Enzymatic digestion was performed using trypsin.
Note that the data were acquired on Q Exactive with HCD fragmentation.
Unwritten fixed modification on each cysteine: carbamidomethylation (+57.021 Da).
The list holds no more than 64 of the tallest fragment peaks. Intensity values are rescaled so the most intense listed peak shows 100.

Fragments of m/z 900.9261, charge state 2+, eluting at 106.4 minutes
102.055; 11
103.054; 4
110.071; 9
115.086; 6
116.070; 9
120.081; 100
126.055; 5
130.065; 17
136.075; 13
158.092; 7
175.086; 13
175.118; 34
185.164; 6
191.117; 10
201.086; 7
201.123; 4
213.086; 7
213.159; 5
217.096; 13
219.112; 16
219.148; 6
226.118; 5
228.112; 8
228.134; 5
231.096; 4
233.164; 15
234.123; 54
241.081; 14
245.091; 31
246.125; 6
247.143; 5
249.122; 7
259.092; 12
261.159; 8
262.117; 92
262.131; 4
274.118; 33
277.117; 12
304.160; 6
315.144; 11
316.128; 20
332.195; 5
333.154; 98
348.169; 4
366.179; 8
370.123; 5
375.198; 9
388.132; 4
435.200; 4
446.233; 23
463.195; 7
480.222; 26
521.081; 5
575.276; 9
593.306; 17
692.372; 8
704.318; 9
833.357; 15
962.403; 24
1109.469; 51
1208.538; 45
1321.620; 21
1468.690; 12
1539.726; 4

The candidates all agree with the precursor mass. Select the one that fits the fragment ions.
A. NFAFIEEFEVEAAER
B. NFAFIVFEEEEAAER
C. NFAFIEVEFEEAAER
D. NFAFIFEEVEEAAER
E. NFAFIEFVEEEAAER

B, peptide NFAFIVFEEEEAAER. Looking at matched b and y ions, we get 13 for A, 18 for B, 14 for C, 14 for D and 15 for E.

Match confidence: secure
Matched peaks: {"102.055": "immonium E", "120.081": "immonium F", "158.092": "y1-NH3", "175.118": "y1", "185.164": "int. IV-CO", "191.117": "int. FA-CO", "201.086": "int. EA", "213.159": "int. IV", "219.112": "int. FA", "219.148": "int. VF-CO", "231.096": "int. EE-CO", "233.164": "int. FI-CO", "234.123": "a2", "241.081": "int. EE-H2O", "245.091": "b2-NH3", "247.143": "int. VF", "249.122": "int. FE-CO", "259.092": "int. EE", "261.159": "int. FI", "262.117": "b2", "277.117": "int. FE", "304.160": "y2", "315.144": "b3-H2O", "316.128": "b3-NH3", "332.195": "int. AFI", "333.154": "b3", "366.179": "int. FAF", "370.123": "int. EEE-H2O", "375.198": "y3", "388.132": "int. EEE", "446.233": "y4", "463.195": "b4-NH3", "480.222": "b4", "575.276": "y5", "593.306": "b5", "692.372": "b6", "704.318": "y6", "833.357": "y7", "962.403": "y8", "1109.469": "y9", "1208.538": "y10", "1321.620": "y11", "1468.690": "y12", "1539.726": "y13"}